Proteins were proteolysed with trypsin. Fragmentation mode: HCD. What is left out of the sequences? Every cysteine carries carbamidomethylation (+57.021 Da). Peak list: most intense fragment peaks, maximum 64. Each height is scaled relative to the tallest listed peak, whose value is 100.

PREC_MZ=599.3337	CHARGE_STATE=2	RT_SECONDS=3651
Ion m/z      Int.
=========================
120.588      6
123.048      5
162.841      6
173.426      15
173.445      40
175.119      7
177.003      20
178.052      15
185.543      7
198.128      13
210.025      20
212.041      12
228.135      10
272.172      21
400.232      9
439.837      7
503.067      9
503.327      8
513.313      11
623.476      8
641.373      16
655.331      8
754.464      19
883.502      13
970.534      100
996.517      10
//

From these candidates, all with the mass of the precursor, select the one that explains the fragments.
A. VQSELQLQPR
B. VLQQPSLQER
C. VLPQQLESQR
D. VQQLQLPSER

Answer: A
Matched b and y ions: 9 for A, 1 for B, 1 for C and 3 for D.

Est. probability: 0.99
Assignments: 175.12 y1 +R; 272.17 y2 +P; 400.23 y3 +Q; 513.31 y4 +L; 641.37 y5 +Q; 754.46 y6 +L; 883.50 y7 +E; 970.53 y8 +S; 228.14 b2 +VQ